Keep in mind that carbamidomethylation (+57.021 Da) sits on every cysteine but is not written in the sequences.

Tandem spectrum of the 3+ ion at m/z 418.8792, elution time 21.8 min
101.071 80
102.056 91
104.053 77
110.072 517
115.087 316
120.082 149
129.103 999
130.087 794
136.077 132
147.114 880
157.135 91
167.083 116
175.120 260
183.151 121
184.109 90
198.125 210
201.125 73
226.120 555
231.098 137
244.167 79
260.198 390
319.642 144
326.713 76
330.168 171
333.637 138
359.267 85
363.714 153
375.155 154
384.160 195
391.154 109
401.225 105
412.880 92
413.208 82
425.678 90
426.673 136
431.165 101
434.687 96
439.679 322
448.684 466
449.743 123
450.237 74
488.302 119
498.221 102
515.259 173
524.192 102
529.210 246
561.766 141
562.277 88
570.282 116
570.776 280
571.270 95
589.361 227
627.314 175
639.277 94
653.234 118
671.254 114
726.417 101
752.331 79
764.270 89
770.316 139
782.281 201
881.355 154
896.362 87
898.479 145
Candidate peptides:
1) PQMGDHTEVLK (prob. 99%)
Modified residues: none
Intensity explained: 67%
Bond coverage: 8 of 10
Precursor neutral mass: 1253.616 Da
Specificity: one end was not made by the enzyme
Order taken from the database: P1-Q2, G4-D5
Identified fragments:
m/z 147.114: y(1)
m/z 260.198: y(2)
m/z 359.267: y(3)
m/z 589.361: y(5)
m/z 726.417: y(6)
m/z 363.714: y(6) 2+
m/z 449.743: y(8) 2+
m/z 515.259: y(9) 2+
m/z 226.120: b(2)
m/z 529.210: b(5)
m/z 333.637: b(6) 2+
m/z 384.160: b(7) 2+
m/z 896.362: b(8)
m/z 448.684: b(8) 2+
m/z 498.221: b(9) 2+
m/z 129.103: y(1)-H2O
m/z 130.087: y(1)-NH3
m/z 570.282: y(10)-H2O 2+
m/z 570.776: y(10)-NH3 2+
m/z 375.155: b(7)-H2O 2+
m/z 439.679: b(8)-H2O 2+
m/z 198.125: a(2)
m/z 412.880: precursor-H2O 3+
m/z 413.208: precursor-NH3 3+
m/z 231.098: internal-TE
m/z 330.168: internal-TEV
m/z 101.071: Imm-Q
m/z 102.056: Imm-E
m/z 104.053: Imm-M
m/z 110.072: Imm-H
m/z 450.237: y(8) 2+ M+1
m/z 571.270: y(10)-NH3 2+ M+1

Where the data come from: Experimental condition: run type: standard; material: synthetic tryptic peptide pool. Fragmentation by HCD; spectra measured on Orbitrap Fusion ETD. No biological sample was used; the peptides were synthesised.